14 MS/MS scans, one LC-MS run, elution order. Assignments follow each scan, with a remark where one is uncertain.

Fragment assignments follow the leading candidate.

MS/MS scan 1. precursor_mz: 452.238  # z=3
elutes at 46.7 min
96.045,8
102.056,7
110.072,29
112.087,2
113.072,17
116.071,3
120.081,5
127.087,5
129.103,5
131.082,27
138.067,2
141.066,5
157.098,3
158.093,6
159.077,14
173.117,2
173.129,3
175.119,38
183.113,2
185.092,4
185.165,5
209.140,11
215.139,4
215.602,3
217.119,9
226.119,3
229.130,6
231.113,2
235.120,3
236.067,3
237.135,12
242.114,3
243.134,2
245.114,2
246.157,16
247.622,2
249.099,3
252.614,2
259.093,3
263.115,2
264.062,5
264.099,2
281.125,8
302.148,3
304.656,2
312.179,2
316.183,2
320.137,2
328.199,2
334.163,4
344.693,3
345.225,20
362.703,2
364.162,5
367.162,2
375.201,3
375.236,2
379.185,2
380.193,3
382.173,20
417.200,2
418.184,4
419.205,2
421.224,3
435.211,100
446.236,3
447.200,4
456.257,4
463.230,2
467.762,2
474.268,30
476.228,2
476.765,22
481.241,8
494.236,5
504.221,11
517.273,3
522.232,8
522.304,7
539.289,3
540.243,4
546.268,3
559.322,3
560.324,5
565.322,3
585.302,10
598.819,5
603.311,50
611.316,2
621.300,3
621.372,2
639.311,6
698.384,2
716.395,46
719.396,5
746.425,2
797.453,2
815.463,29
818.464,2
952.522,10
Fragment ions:
175.119 → y1
246.157 → y2
345.225 → y3
173.117 → y3++
474.268 → y4
603.311 → y5
716.395 → y6
815.463 → y7
952.522 → y8
476.765 → y8++
598.819 → y10++
159.077 → b2
540.243 → b5
639.311 → b6
158.093 → y1-NH3
229.130 → y2-NH3
328.199 → y3-NH3
456.257 → y4-H2O
585.302 → y5-H2O
698.384 → y6-H2O
797.453 → y7-H2O
467.762 → y8-H2O++
539.289 → y9-H2O++
141.066 → b2-H2O
242.114 → b3-H2O
522.232 → b5-H2O
621.300 → b6-H2O
546.268 → b10-H2O++
131.082 → a2
611.316 → a6
446.236 → precursor-H2O+++
209.140 → int HV-CO
215.139 → int IE-CO
217.119 → int TE[Methyl]-CO
237.135 → int HV
243.134 → int IE
245.114 → int TE[Methyl]
259.093 → int EE
263.115 → int E[Methyl]H-H2O
281.125 → int E[Methyl]H
364.162 → int TE[Methyl]H-H2O
380.193 → int E[Methyl]HV
382.173 → int TE[Methyl]H
481.241 → int TE[Methyl]HV
102.056 → imm E
110.072 → imm H
112.087 → imm R-NH3
Call: GTTE[Methyl]HVIEEVAR
Certainty: 90%
Chemical formula: C57H95N17O21
Backbone bonds with an ion: 9 of 11

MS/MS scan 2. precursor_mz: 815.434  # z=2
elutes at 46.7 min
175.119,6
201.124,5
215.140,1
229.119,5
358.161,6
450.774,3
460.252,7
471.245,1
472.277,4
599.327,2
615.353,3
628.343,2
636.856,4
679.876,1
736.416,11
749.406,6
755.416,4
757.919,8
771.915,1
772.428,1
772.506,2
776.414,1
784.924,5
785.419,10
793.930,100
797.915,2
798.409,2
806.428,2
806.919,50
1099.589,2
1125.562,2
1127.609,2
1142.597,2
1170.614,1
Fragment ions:
175.119 → y1
460.252 → y4
472.277 → y8++
636.856 → y11++
757.919 → y13++
229.119 → b2
358.161 → b3
471.245 → b4
1170.614 → b10
599.327 → y5-NH3
755.416 → y7-NH3
1142.597 → y10-NH3
628.343 → y11-NH3++
749.406 → y13-NH3++
201.124 → a2
806.428 → precursor-H2O++
806.919 → precursor-NH3++
Call: DIEISEK[Carbamyl]GVRPSTR
Certainty: 85%
Chemical formula: C67H116N22O25
Backbone bonds with an ion: 7 of 13

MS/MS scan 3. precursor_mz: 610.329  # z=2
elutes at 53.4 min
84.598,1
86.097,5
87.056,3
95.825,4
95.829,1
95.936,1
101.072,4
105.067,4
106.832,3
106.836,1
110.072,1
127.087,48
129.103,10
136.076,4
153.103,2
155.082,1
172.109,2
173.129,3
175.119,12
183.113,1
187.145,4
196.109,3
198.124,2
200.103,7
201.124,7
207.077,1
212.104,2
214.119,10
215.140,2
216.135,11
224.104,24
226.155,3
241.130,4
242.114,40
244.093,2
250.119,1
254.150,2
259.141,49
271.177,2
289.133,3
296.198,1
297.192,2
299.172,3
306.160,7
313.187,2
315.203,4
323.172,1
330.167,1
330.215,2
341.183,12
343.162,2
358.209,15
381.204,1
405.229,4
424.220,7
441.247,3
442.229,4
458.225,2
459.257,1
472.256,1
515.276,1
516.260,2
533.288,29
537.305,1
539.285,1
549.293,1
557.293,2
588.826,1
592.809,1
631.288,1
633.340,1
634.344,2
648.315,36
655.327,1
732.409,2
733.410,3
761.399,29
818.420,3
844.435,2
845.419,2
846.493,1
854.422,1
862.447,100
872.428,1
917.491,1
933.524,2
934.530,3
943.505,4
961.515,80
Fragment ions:
175.119 → y1
306.160 → y2
405.229 → y3
533.288 → y4
648.315 → y5
761.399 → y6
381.204 → y6++
862.447 → y7
961.515 → y8
259.141 → b2
358.209 → b3
459.257 → b4
289.133 → y2-NH3
515.276 → y4-H2O
516.260 → y4-NH3
631.288 → y5-NH3
844.435 → y7-H2O
845.419 → y7-NH3
943.505 → y8-H2O
472.256 → y8-H2O++
241.130 → b2-H2O
242.114 → b2-NH3
341.183 → b3-NH3
441.247 → b4-H2O
442.229 → b4-NH3
330.215 → a3
173.129 → int VT-CO
183.113 → int VT-H2O
187.145 → int TI-CO
201.124 → int VT
215.140 → int TI
244.093 → int DQ
271.177 → int K[Carbamyl]V
330.167 → int TID
343.162 → int DQV
458.225 → int TIDQ
86.097 → imm L/I
101.072 → imm Q
Call: SK[Carbamyl]VTIDQVMR
Certainty: 90%
Chemical formula: C50H90N16O17S
Backbone bonds with an ion: 8 of 9

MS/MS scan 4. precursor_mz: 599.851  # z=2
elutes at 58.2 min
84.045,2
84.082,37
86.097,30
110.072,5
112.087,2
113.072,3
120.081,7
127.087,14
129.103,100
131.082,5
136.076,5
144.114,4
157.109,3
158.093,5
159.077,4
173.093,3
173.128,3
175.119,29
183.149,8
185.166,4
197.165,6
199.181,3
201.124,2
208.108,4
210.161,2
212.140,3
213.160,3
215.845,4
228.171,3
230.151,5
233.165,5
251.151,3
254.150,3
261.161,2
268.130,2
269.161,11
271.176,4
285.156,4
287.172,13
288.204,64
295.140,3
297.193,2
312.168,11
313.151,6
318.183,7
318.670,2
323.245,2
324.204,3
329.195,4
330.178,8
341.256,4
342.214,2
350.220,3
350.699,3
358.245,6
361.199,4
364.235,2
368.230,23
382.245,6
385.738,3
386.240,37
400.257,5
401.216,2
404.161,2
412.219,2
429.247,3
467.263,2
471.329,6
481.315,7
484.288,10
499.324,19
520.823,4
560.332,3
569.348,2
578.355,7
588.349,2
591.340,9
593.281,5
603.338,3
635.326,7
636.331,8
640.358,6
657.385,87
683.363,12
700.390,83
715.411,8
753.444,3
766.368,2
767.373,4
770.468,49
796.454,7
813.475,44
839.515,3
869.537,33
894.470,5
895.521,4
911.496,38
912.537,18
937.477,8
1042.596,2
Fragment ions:
175.119 → y1
288.204 → y2
715.411 → y6
1042.596 → y9
484.288 → b4
911.496 → b8
157.109 → y1-H2O
158.093 → y1-NH3
271.176 → y2-NH3
467.263 → b4-NH3
269.161 → b5-H2O++
894.470 → b8-NH3
591.340 → precursor-NH3++
84.045 → imm Q-NH3
86.097 → imm L/I
112.087 → imm R-NH3
Call: RLVN[Deamidated]ALQDIR
Certainty: 75%

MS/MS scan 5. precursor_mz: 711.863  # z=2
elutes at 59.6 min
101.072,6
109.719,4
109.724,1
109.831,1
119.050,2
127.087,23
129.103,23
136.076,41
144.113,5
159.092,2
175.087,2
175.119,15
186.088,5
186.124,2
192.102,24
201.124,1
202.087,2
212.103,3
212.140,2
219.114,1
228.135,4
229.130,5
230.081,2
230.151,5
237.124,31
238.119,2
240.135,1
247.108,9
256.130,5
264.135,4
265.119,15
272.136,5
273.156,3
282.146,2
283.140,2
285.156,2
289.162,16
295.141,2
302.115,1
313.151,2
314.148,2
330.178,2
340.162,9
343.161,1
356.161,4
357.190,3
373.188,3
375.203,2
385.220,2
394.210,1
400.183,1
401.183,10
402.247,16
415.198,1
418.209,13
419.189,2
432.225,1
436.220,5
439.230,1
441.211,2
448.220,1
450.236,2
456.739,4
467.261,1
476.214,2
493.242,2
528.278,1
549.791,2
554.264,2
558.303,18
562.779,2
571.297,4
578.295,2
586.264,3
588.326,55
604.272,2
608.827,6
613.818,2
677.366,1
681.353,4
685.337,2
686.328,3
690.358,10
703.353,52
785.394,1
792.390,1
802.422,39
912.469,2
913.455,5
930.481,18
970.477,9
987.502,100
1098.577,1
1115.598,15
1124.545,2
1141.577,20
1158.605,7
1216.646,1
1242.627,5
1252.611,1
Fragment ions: none
Call: unknown

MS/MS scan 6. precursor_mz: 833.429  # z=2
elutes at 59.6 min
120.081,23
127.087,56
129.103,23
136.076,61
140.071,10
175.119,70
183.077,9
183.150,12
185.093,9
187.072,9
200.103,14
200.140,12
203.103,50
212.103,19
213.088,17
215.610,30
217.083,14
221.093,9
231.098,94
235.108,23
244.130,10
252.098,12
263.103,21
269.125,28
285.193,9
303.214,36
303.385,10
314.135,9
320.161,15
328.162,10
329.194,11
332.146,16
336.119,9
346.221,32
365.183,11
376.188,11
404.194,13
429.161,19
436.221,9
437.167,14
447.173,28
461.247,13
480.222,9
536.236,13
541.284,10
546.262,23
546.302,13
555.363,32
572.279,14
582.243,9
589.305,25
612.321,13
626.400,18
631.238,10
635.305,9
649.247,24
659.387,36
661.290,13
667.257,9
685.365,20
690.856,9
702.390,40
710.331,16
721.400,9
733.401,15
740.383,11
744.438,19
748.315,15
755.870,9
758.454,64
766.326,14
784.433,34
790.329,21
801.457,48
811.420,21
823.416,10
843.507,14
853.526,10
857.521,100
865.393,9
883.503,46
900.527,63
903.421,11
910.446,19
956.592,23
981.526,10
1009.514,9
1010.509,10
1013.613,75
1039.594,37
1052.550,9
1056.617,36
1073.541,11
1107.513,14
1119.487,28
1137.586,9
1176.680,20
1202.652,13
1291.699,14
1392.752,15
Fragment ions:
175.119 → y1
346.221 → y2
461.247 → y3
589.305 → y4
702.390 → y5
801.457 → y6
900.527 → y7
1056.617 → y9
231.098 → b2
332.146 → b3
447.173 → b4
667.257 → b6
766.326 → b7
865.393 → b8
329.194 → y2-NH3
572.279 → y4-NH3
685.365 → y5-NH3
784.433 → y6-NH3
883.503 → y7-NH3
1039.594 → y9-NH3
1202.652 → y10-NH3
213.088 → b2-H2O
314.135 → b3-H2O
429.161 → b4-H2O
649.247 → b6-H2O
748.315 → b7-H2O
203.103 → a2
320.161 → int YGV
336.119 → int DYG
437.167 → int TDYG
136.076 → imm Y
Call: TETDYGVVVIQDK[Carbamyl]R
Certainty: 90%
Chemical formula: C71H116N20O26
Backbone bonds with an ion: 12 of 13

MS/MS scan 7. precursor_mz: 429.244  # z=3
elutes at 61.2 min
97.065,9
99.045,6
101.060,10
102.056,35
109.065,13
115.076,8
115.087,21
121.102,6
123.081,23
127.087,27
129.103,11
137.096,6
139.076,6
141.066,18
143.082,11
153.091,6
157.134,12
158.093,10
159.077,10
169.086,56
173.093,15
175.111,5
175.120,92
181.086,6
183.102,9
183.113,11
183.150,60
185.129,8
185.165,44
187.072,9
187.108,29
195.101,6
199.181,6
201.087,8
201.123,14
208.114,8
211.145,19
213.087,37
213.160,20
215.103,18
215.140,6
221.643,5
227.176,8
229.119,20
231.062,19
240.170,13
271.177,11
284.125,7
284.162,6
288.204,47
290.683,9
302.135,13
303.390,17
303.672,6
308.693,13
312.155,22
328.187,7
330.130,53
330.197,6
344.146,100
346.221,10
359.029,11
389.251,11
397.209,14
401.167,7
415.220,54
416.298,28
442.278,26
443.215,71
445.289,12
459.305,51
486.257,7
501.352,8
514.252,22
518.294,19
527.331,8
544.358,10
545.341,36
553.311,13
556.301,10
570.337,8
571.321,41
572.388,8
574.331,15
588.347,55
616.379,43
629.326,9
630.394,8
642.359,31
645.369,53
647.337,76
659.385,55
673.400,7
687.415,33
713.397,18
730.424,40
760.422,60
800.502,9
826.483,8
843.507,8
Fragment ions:
175.120 → y1
288.204 → y2
459.305 → y3
588.347 → y4
659.385 → y5
330.197 → y5++
730.424 → y6
843.507 → y7
229.119 → b2
344.146 → b3
443.215 → b4
556.301 → b5
158.093 → y1-NH3
271.177 → y2-NH3
442.278 → y3-NH3
221.643 → y3-NH3++
570.337 → y4-H2O
571.321 → y4-NH3
642.359 → y5-NH3
713.397 → y6-NH3
826.483 → y7-NH3
201.123 → a2
415.220 → a4
328.187 → int DVI
330.130 → int DDV
102.056 → imm E
Call: IDDVIAAEK[Carbamyl]LR
Certainty: 90%
Chemical formula: C55H96N16O19
Backbone bonds with an ion: 9 of 10

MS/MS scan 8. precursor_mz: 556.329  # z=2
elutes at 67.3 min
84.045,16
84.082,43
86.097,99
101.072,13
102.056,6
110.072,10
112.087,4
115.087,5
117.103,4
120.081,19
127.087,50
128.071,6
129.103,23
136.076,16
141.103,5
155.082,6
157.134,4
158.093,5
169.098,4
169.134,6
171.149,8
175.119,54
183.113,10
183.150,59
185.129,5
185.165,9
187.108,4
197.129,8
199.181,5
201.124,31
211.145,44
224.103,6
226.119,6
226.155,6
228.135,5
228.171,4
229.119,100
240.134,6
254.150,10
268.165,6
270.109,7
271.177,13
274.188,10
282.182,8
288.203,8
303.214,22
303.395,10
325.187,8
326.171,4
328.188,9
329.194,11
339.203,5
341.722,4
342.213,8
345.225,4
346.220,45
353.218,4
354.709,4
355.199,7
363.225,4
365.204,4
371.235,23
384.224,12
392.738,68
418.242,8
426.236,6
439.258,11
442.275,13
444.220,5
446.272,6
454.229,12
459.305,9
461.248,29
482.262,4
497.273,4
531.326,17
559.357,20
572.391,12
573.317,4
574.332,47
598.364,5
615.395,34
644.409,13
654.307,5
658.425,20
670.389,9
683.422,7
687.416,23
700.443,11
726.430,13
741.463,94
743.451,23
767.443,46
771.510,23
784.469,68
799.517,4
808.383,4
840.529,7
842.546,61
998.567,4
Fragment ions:
175.119 → y1
346.220 → y2
461.248 → y3
574.332 → y4
687.416 → y5
784.469 → y6
392.738 → y6++
442.275 → y7++
998.567 → y8
229.119 → b2
328.188 → b3
158.093 → y1-NH3
329.194 → y2-NH3
444.220 → y3-NH3
670.389 → y5-NH3
767.443 → y6-NH3
384.224 → y6-NH3++
201.124 → a2
439.258 → int PLID
86.097 → imm L/I
112.087 → imm R-NH3
Call: IDVPLIDK[Carbamyl]R
Certainty: 90%
Chemical formula: C49H86N14O15
Backbone bonds with an ion: 8 of 8
Taxon: Methanococcus maripaludis

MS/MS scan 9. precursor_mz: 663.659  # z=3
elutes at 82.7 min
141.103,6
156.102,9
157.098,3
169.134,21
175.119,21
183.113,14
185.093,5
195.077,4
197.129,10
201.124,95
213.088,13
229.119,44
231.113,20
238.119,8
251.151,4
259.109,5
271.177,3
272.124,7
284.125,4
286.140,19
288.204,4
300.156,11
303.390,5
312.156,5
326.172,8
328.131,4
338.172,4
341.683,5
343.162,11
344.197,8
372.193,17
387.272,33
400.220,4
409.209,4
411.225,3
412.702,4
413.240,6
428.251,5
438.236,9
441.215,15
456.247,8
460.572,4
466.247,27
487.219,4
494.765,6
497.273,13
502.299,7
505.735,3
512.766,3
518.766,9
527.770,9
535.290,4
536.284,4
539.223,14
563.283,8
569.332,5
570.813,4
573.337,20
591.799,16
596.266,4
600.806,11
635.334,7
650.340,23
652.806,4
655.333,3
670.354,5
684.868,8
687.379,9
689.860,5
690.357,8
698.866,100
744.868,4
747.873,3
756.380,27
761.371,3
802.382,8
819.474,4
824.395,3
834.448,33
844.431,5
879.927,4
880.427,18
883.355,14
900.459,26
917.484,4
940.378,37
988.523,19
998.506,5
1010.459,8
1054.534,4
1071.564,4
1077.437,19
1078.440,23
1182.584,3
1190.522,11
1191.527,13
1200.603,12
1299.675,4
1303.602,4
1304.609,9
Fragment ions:
175.119 → y1
883.355 → y7
940.378 → y8
1077.437 → y9
539.223 → y9++
1190.522 → y10
1303.602 → y11
879.927 → y16++
229.119 → b2
286.140 → b3
201.124 → a2
272.124 → int GVD
300.156 → int DAI
343.162 → int GVDA
413.240 → int DAII
880.427 → y16++ 13C
1078.440 → y9 13C
1191.527 → y10 13C
1304.609 → y11 13C
Call: DIGVDAIILHGPSGC[Carbamidomethyl]C[Carbamidomethyl]FR selected as M+2
Certainty: 90%
Chemical formula: C85H135N25O26S2
Backbone bonds with an ion: 8 of 17

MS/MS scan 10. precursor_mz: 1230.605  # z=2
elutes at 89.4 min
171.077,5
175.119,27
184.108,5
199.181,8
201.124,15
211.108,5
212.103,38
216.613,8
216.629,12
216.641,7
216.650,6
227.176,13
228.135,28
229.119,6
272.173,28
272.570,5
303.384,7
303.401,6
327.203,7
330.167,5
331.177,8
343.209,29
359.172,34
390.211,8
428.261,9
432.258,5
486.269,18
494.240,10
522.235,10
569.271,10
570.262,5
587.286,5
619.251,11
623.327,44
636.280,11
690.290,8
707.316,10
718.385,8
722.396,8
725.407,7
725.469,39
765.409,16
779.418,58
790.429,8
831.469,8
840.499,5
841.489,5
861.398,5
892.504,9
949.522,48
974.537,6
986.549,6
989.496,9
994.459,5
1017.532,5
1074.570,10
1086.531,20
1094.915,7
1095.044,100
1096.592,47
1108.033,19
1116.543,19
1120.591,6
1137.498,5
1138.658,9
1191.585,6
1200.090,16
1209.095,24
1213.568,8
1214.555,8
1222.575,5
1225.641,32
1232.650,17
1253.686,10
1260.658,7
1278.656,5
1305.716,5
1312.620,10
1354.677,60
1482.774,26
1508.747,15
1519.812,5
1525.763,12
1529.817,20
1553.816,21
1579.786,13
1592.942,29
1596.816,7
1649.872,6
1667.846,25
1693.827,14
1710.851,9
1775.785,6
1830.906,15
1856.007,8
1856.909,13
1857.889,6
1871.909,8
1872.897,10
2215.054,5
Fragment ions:
175.119 → y1
272.173 → y2
343.209 → y3
765.409 → y7
1525.763 → y13
1596.816 → y14
1710.851 → y15
1116.543 → y19++
229.119 → b2
587.286 → b5
1508.747 → y13-NH3
1579.786 → y14-NH3
1693.827 → y15-NH3
1856.909 → y16-NH3
2215.054 → y19-NH3
1108.033 → y19-NH3++
211.108 → b2-H2O
569.271 → b5-H2O
570.262 → b5-NH3
201.124 → a2
Call: EVPNFYNAKEE[Carbamidomethyl]FGIGVHEAPR
Certainty: 15%
Other possibilities: EVPNFYNAKE[Carbamidomethyl]EFGIGVHEAPR (10%); EVPNFYNAK[Carbamidomethyl]EEFGIGVHEAPR (10%)
The doubt is over which residue is modified.

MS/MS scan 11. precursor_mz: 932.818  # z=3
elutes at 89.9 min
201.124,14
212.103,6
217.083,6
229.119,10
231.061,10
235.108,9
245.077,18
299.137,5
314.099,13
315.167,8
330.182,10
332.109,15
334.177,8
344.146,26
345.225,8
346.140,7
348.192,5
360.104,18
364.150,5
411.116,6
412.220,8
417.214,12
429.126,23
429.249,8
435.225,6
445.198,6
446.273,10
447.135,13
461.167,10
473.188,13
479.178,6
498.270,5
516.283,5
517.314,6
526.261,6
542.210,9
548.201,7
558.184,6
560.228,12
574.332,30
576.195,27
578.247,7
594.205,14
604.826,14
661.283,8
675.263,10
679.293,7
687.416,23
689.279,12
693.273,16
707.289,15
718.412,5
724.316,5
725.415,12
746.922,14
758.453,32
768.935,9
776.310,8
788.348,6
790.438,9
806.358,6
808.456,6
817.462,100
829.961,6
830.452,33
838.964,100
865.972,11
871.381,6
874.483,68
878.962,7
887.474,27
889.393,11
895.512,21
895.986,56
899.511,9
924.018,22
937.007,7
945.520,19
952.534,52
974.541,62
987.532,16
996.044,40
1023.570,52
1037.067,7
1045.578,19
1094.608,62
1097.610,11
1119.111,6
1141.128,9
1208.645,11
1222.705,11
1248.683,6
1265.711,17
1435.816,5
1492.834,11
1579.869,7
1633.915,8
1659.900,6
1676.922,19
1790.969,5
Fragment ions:
345.225 → y3
446.273 → y4
517.314 → y5
574.332 → y6
687.416 → y7
758.453 → y8
895.512 → y9
952.534 → y10
1023.570 → y11
1094.608 → y12
1265.711 → y13
1435.816 → y15
718.412 → y15++
1492.834 → y16
746.922 → y16++
1579.869 → y17
790.438 → y17++
1676.922 → y18
838.964 → y18++
1790.969 → y19
895.986 → y19++
945.520 → y20++
996.044 → y21++
1045.578 → y22++
1119.111 → y23++
229.119 → b2
344.146 → b3
473.188 → b4
707.289 → b6
806.358 → b7
429.249 → y4-NH3
1248.683 → y13-NH3
1659.900 → y18-NH3
829.961 → y18-H2O++
830.452 → y18-NH3++
887.474 → y19-NH3++
937.007 → y20-NH3++
987.532 → y21-NH3++
1037.067 → y22-NH3++
542.210 → b5-H2O
689.279 → b6-H2O
788.348 → b7-H2O
889.393 → b8-H2O
201.124 → a2
679.293 → a6
212.103 → int NP
217.083 → int ES
231.061 → int DD
235.108 → int SF
245.077 → int DE
299.137 → int NPS
314.099 → int DES-H2O
315.167 → int TVN
330.182 → int FVT-H2O
332.109 → int DES
334.177 → int SFV
346.140 → int ESF-H2O
348.192 → int FVT
360.104 → int DDE
364.150 → int ESF
412.220 → int TVNP
435.225 → int SFVT
447.135 → int DDES
479.178 → int DESF
Call: IDDESFVTVNPSGGLK[Carbamyl]AAGHALGATGIR
Certainty: 90%
Chemical formula: C120H194N36O41
Backbone bonds with an ion: 23 of 27

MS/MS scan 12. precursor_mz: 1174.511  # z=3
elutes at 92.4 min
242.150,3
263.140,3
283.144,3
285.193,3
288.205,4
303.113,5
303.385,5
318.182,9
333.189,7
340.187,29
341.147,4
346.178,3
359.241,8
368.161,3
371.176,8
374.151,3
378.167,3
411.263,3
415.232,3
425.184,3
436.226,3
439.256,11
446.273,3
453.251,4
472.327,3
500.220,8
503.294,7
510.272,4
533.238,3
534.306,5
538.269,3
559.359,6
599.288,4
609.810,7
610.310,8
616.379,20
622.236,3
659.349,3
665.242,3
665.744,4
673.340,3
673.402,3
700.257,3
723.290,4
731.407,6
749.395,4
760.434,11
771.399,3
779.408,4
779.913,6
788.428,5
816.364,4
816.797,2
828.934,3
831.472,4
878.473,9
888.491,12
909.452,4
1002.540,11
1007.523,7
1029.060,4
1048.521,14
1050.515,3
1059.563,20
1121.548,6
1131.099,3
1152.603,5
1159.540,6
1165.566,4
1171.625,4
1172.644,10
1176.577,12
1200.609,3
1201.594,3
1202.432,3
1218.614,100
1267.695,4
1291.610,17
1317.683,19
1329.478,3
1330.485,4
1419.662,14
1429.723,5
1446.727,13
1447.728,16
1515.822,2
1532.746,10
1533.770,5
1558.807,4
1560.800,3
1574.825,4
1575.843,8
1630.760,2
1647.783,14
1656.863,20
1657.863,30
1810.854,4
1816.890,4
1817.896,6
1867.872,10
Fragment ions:
333.189 → y3
446.273 → y4
503.294 → y5
616.379 → y6
731.407 → y7
878.473 → y8
1007.523 → y9
1218.614 → y11
609.810 → y11++
1317.683 → y12
659.349 → y12++
1446.727 → y13
1656.863 → y15
828.934 → y15++
1816.890 → y16
263.140 → b2
378.167 → b3
622.236 → b5
723.290 → b6
1329.478 → b12
1200.609 → y11-H2O
1201.594 → y11-NH3
771.399 → y14-H2O++
303.113 → int AC[Carbamidomethyl]A
340.187 → int PIE
341.147 → int PNE
371.176 → int C[Carbamidomethyl]PI
374.151 → int AC[Carbamidomethyl]AA
439.256 → int PIEV
500.220 → int C[Carbamidomethyl]PIE
610.310 → y11++ 13C
1330.485 → b12 13C
1447.728 → y13 13C
1657.863 → y15 13C
1817.896 → y16 13C
Call: YVDEDTC[Carbamidomethyl]TGC[Carbamidomethyl]GAC[Carbamidomethyl]AAAC[Carbamidomethyl]PIEVPNEFDLGLGTR selected as M+3
Certainty: 99%
Chemical formula: C145H224N40O54S4
Backbone bonds with an ion: 17 of 31
Taxon: Methanococcus maripaludis

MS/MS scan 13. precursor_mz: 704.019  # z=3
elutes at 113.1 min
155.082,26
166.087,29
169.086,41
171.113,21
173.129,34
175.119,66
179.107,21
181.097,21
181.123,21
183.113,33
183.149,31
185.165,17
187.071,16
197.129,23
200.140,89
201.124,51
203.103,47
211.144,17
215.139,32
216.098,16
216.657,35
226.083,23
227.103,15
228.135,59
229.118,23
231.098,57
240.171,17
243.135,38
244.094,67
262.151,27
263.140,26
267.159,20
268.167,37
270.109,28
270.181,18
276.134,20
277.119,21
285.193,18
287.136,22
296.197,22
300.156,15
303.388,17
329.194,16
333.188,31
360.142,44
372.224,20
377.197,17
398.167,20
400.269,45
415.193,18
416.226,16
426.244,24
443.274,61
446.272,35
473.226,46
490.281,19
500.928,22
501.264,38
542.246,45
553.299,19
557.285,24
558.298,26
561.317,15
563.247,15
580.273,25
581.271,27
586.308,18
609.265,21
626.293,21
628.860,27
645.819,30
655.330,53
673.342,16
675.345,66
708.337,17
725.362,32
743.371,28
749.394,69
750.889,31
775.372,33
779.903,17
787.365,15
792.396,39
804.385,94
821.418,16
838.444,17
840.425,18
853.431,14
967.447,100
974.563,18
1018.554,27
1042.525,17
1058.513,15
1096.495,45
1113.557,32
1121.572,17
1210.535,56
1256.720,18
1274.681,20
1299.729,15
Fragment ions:
175.119 → y1
262.151 → y2
333.188 → y3
446.272 → y4
675.345 → y6
804.385 → y7
967.447 → y8
1096.495 → y9
1210.535 → y10
231.098 → b2
360.142 → b3
473.226 → b4
586.308 → b5
673.342 → b6
787.365 → y7-NH3
655.330 → b6-H2O
203.103 → a2
300.156 → int DLA
Call: TEELISIINEYENDLASR selected as M+1
Certainty: 99%
Chemical formula: C90H145N23O35
Backbone bonds with an ion: 14 of 17
Taxon: Methanococcus maripaludis

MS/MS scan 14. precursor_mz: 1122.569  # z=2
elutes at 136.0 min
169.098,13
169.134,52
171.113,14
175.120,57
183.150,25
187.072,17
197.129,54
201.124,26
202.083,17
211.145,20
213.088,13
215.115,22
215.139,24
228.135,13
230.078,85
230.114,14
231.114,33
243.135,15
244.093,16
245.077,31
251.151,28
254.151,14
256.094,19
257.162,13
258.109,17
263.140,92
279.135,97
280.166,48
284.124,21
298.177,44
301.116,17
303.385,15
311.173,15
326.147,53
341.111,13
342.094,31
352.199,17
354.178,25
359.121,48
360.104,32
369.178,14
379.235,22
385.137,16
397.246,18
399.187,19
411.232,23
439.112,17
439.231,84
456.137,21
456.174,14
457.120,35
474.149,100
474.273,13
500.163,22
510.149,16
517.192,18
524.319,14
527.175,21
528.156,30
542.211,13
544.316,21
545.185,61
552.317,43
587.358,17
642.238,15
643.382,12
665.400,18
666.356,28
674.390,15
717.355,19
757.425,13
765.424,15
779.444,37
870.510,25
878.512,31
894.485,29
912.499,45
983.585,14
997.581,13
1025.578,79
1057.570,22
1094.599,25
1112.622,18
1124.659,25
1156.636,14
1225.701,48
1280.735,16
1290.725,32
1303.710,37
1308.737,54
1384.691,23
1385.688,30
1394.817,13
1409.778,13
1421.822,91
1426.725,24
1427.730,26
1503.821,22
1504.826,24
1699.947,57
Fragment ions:
279.135 → y2
717.355 → y6
1057.570 → y9
1156.636 → y10
1303.710 → y11
1503.821 → y13
1699.947 → y15
230.078 → b2
359.121 → b3
474.149 → b4
545.185 → b5
642.238 → b6
341.111 → b3-H2O
342.094 → b3-NH3
456.137 → b4-H2O
457.120 → b4-NH3
527.175 → b5-H2O
528.156 → b5-NH3
202.083 → a2
517.192 → a5
280.166 → int PVT-H2O
284.124 → int DAP
298.177 → int PVT
326.147 → int STH
352.199 → int THI
360.104 → int DED
397.246 → int PVTV
439.231 → int ISTH
474.273 → int FVNL
544.316 → int PVTVF
643.382 → int PVTVFV
1504.826 → y13 13C
Call: NDEDAPVTVFVNLISTHIPY
Certainty: 99%
Chemical formula: C102H154N24O33
Backbone bonds with an ion: 11 of 19
Taxon: Methanococcus maripaludis

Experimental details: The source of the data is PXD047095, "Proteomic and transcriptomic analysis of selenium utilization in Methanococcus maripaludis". The specimen is from Methanococcus maripaludis. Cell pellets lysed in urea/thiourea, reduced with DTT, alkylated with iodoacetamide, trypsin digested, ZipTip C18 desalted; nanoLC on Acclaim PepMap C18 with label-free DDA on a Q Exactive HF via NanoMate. Sample conditions: strain: JJ (DSM 2067); genome: CP026606; material: cells; medium: McSe medium. Peptides were generated by digestion with trypsin. Acquired with HCD fragmentation.